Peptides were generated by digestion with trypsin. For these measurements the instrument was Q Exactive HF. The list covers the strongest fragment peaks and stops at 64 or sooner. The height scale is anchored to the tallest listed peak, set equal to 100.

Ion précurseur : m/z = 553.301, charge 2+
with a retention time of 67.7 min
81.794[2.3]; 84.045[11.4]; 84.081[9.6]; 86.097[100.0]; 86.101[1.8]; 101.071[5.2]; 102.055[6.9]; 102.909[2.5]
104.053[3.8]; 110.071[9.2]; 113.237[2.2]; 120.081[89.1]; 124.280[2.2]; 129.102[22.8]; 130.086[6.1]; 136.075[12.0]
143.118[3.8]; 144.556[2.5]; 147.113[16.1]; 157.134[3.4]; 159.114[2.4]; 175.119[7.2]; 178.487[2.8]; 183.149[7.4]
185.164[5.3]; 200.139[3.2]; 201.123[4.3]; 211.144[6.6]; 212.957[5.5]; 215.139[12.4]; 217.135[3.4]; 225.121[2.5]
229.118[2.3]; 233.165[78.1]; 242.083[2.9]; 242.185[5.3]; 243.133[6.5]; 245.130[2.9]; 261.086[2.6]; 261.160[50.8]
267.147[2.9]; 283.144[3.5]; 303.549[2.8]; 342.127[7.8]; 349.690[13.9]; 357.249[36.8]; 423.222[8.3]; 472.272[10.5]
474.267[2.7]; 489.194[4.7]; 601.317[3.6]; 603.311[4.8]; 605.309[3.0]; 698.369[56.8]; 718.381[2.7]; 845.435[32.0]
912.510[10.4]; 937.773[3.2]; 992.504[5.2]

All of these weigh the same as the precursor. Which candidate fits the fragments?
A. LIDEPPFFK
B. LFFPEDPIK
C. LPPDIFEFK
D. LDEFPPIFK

B fits best. Matched b and y ion counts: 2 for A, 10 for B, 4 for C and 3 for D.

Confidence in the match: 99%
Identified fragments: 147.11 is y1; 357.25 is y3; 472.27 is y4; 601.32 is y5; 698.37 is y6; 349.69 is y6++; 845.44 is y7; 423.22 is y7++; 992.50 is y8; 261.16 is b2; 129.10 is y1-H2O; 130.09 is y1-NH3; 242.19 is y2-H2O; 233.17 is a2; 183.15 is int PI-CO; 211.14 is int PI; 342.13 is int PED; 489.19 is int FPED; 84.05 is immonium E-H2O; 84.08 is immonium K-NH3; 86.10 is immonium L/I; 102.06 is immonium E; 120.08 is immonium F